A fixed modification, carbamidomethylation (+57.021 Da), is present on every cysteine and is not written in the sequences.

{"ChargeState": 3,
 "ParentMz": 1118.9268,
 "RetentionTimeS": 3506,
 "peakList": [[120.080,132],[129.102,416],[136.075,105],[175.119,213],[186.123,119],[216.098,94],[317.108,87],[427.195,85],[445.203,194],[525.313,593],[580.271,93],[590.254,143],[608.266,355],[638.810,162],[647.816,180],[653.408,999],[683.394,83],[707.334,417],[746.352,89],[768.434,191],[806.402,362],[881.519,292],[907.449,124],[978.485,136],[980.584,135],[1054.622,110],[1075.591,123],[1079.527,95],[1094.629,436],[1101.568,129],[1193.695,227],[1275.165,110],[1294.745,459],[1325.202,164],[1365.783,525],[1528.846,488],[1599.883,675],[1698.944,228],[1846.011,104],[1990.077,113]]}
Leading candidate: SDGGKYVVTATNTAGSFVAYATVNVLDKPGPVR [99%]
Modifications: none
Monoisotopic mass: 3353.7256 Da
Explained intensity: 90%
Bond coverage: 25 of 32
Protein match: Titin (TTN, Q8WZ42)
Position in protein: 19196-19228
Taxon: Homo sapiens
Fragment annotation: 175.119 y1, 186.123 y3++, 525.313 y5, 653.408 y6, 768.434 y7, 881.519 y8, 980.584 y9, 1094.629 y10, 1193.695 y11, 1294.745 y12, 1365.783 y13, 683.394 y13++, 1528.846 y14, 1599.883 y15, 1698.944 y16, 1846.011 y17, 1990.077 y19, 1275.165 y25++, 317.108 b4, 445.203 b5, 608.266 b6, 707.334 b7, 806.402 b8, 907.449 b9, 978.485 b10, 1079.527 b11, 647.816 b13++, 427.195 b5-H2O, 590.254 b6-H2O, 638.810 b13-H2O++, 746.352 b16-H2O++, 580.271 a6, 216.098 int TN, 120.080 imm(F), 136.075 imm(Y)

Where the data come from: Origin (species): Homo sapiens. Recorded for this sample: clinical group: histologically normal; time: fetal; material: heart; extract: basic reversed-phase peptide fractionation; method: basic reversed-phase fractionation, LTQ Orbitrap Elite; fraction: 16. The protein sample was treated with trypsin for digestion. Fragmentation type: HCD.